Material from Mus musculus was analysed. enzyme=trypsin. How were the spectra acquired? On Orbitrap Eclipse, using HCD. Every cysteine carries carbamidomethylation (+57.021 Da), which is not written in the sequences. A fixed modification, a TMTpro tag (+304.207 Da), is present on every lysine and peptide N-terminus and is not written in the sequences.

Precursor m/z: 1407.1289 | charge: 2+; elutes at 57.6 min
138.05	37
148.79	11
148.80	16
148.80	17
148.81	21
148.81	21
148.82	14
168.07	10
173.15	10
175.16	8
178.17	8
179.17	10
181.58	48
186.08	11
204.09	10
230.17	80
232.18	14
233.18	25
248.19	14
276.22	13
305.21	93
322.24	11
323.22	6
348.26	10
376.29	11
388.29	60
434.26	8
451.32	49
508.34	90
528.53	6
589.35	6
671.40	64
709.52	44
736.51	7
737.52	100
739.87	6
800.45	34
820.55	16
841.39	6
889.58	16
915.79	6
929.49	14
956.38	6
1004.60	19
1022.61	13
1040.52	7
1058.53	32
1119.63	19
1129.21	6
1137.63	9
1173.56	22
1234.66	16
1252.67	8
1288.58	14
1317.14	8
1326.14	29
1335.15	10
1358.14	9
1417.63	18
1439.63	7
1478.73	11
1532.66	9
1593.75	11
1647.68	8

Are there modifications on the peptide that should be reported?
Yep: oxidation on M2 and phosphorylation on S3.

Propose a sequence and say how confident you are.
KM[+15.9949]S[+79.9663]DDDEDDEEEYGK
Conf.: 99%
Not ruled out: none

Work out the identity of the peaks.
| m/z | ion |
|---|---|
| 737.52 | b1 |
| 305.21 | cleaved tag |
| 508.34 | y2 |
| 671.40 | y3 |
| 451.32 | y1 |
| 709.52 | a1 |
| 800.45 | y4 |
| 1058.53 | y6 |
| 1173.56 | y7 |
| 1417.63 | y9 |
| 820.55 | b2-CH4SO |
| 929.49 | y5 |
| 1288.58 | y8 |
| 1532.66 | y10 |
| 1358.14 | parent-H3PO4^2+ |
| 1647.68 | y11 |
| 1040.52 | y6-H2O |

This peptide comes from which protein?
Transcription elongation factor SPT6 (Supt6h, Q62383), residues 123 to 137.